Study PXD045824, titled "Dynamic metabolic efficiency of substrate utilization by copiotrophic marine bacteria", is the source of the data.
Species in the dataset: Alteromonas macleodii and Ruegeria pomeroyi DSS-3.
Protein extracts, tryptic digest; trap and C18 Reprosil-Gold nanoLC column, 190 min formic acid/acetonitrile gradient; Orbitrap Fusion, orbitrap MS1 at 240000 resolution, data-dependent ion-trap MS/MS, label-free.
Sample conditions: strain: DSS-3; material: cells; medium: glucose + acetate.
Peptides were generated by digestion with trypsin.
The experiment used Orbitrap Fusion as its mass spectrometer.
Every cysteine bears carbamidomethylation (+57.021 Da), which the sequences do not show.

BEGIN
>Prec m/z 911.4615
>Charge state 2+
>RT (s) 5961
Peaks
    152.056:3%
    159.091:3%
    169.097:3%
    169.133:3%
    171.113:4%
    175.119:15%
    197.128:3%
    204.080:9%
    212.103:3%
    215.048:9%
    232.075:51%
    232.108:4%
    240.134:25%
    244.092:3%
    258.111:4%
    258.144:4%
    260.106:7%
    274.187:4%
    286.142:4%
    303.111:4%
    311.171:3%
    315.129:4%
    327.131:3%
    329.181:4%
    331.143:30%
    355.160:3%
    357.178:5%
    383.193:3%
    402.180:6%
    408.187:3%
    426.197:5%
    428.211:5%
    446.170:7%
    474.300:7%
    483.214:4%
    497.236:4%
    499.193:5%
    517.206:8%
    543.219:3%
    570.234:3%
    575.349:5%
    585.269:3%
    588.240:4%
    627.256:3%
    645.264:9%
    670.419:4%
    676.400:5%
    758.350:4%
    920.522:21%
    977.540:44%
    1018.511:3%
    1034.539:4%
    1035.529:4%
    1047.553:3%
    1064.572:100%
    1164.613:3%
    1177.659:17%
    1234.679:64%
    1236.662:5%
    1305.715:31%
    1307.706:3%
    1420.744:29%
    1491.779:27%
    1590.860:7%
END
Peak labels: {"175.119": "y1+", "274.187": "y2+", "474.300": "y4+", "575.349": "y5+", "676.400": "y6+", "920.522": "y8+", "977.540": "y9+", "1064.572": "y10+", "1177.659": "y11+", "1234.679": "y12+", "1305.715": "y13+", "1420.744": "y14+", "1491.779": "y15+", "1590.860": "y16+", "232.075": "b2+", "331.143": "b3+", "402.180": "b4+", "517.206": "b5+", "588.240": "b6+", "645.264": "b7+", "758.350": "b8+", "1047.553": "y10-NH3+", "499.193": "b5-H2O+", "570.234": "b6-H2O+", "627.256": "b7-H2O+", "204.080": "a2+", "171.113": "int(VA)", "240.134": "int(GIS-H2O)", "244.092": "int(DAG)", "258.144": "int(GIS)", "260.106": "int(CV)", "286.142": "int(VAD)", "315.129": "int(ADAG)", "329.181": "int(AGIS)", "357.178": "int(VADA)", "446.170": "int(CVAD)"}
Rank 1: ACVADAGISGPFTTSLVR [almost certain, 99%]
Modifications: only the fixed ones; Chemical formula: C78H128N22O26S; Calculated mass: 1820.9091 Da; Precursor mass error: -0.3 ppm; Backbone bonds with an ion: 14 of 17; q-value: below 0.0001; Protein match: Lipoprotein (SPO0360a, V5UZ01); Location: 43-60; Species: Ruegeria pomeroyi; Observed mass: 1820.908 Da